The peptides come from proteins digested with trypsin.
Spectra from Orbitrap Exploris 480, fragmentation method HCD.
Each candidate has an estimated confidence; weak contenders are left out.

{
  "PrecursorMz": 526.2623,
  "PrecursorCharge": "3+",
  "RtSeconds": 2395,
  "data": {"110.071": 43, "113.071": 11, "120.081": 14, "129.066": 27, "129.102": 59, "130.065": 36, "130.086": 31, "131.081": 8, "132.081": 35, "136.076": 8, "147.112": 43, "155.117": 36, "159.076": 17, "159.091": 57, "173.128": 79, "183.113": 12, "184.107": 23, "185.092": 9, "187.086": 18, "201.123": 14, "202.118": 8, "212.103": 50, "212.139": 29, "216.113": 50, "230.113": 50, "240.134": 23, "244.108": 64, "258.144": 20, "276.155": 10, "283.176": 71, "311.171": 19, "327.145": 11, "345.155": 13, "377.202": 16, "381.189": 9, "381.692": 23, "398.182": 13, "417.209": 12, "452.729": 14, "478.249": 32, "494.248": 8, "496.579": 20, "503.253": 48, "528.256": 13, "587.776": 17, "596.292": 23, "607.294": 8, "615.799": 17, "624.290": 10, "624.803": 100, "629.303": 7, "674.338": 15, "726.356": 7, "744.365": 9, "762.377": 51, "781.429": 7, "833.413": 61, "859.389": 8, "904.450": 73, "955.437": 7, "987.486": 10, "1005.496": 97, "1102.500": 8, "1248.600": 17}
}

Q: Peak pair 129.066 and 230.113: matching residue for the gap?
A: A difference of 101.047 is observed; it matches threonine (T), residue mass 101.048.

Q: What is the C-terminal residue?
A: K, lysine.

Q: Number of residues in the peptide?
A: 15 residues.

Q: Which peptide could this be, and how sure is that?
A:
1) AGTVGWTAAHFTTEK (prob. 0.99)

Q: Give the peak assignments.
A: 110.071 = imm(H), 120.081 = imm(F), 129.066 = b2, 129.102 = y1-H2O, 130.086 = y1-NH3, 131.081 = internal GT-CO, 147.112 = y1, 159.076 = internal GT, 159.091 = imm(W), 173.128 = internal TV-CO, 183.113 = internal TV-H2O, 201.123 = internal TV, 202.118 = a3, 212.103 = b3-H2O, 216.113 = internal GW-CO, 230.113 = b3, 244.108 = internal GW, 258.144 = y2-H2O, 276.155 = y2, 311.171 = b4-H2O, 327.145 = internal GWT-H2O, 345.155 = internal GWT, 377.202 = y3, 381.189 = internal TAAH, 381.692 = y6(2+), 417.209 = y7(2+), 452.729 = y8(2+), 478.249 = y4, 494.248 = y9-H2O(2+), 503.253 = y9(2+), 587.776 = y10-NH3(2+), 596.292 = y10(2+), 615.799 = y11-H2O(2+), 624.803 = y11(2+), 674.338 = y12(2+), 726.356 = b8-H2O, 744.365 = b8, 762.377 = y6, 833.413 = y7, 904.450 = y8, 987.486 = y9-H2O, 1005.496 = y9, 1248.600 = y11

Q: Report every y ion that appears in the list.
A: y1, y2, y3, y4, y6, y7, y8, y9, y10, y11 and y12.

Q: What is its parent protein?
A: (rape) hypothetical protein (DARMORV10_C04P69790.1, A0A816K7S8, Brassica napus), residues 510 to 524 (not unique: other genes encoding it, 1).

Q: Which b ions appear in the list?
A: b2, b3 and b8.